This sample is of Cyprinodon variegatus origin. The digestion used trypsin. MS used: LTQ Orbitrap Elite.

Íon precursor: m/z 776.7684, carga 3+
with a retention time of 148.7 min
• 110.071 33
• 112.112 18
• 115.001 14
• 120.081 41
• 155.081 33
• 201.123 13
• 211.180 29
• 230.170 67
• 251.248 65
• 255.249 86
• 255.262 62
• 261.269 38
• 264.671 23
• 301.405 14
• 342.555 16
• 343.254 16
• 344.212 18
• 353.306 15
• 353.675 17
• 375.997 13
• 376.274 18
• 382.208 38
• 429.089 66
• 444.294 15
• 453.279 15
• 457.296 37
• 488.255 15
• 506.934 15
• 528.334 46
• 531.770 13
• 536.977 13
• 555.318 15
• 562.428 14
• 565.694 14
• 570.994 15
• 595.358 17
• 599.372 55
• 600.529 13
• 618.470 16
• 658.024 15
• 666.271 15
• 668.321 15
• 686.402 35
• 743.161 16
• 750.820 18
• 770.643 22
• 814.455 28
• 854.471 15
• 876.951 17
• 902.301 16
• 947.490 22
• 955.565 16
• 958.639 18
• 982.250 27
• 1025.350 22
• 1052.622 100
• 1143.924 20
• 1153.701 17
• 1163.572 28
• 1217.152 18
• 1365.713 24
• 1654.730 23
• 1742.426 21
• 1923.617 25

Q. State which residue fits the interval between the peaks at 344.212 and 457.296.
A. Gap: 113.084 | Match: leucine or isoleucine (L/I) | Residue mass: 113.084

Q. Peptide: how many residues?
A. A total of 20 residues.

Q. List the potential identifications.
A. [TMT6plex]-NLAASQFSDIPGVQVQGVLR
Confidence: near certain, 99%
Runners-up: none in contention

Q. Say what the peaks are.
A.
immonium F: 120.081
whole tag: 230.170
b1: 344.212
internal PGVQ: 382.208
y4: 444.294
b2: 457.296
b3: 528.334
y5-NH3: 555.318
b4: 599.372
b5: 686.402
b6: 814.455
y9: 955.565
y10: 1052.622
b9: 1163.572

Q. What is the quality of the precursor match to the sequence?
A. The mass error is +1.4 ppm, as the calculated m/z is 776.7673.

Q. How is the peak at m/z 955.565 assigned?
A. The peak at m/z 955.565 is y9: the last 9 residues (GVQVQGVLR), charge 1+.